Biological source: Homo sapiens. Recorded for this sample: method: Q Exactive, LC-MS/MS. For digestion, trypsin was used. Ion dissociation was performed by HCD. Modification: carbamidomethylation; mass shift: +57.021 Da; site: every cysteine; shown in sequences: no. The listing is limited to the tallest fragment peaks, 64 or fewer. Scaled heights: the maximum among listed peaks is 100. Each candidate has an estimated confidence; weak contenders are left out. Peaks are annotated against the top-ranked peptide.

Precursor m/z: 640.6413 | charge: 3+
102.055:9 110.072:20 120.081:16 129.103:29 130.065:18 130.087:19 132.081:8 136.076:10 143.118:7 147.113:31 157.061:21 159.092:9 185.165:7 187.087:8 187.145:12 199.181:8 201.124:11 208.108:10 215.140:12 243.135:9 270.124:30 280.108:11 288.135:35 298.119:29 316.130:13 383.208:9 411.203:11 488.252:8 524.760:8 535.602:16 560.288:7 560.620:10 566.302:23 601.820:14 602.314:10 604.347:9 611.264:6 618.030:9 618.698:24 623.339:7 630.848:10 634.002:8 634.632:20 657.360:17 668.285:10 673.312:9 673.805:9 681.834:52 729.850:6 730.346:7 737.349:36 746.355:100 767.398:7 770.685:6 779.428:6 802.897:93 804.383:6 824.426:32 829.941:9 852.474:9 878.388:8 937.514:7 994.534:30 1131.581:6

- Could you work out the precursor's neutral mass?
  1918.902 Da, where the mass equals 3 times (m/z − 1.00728).

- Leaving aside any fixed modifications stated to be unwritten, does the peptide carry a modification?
  No modifications to list.

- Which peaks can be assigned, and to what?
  {"147.113": "y1 +K", "604.347": "y5", "767.398": "y6 +Y", "824.426": "y7 +G", "937.514": "y8 +I", "994.534": "y9 +G", "1131.581": "y10 +H", "566.302": "y10++", "601.820": "y11++ +A", "681.834": "y12++ +C", "746.355": "y13++ +E", "802.897": "y14++ +I", "535.602": "y14+++", "316.130": "b2 +EW", "129.103": "y1-H2O", "130.087": "y1-NH3", "673.312": "y12-NH3++", "737.349": "y13-H2O++", "298.119": "b2-H2O", "411.203": "b3-H2O", "102.055": "a1", "288.135": "a2", "634.632": "p-H2O+++", "215.140": "int(IE-CO)", "243.135": "int(IE)", "110.072": "Imm-H", "136.076": "Imm-Y", "159.092": "Imm-W"}

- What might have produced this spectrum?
  EWIECAHGIGYTRAEK (99%)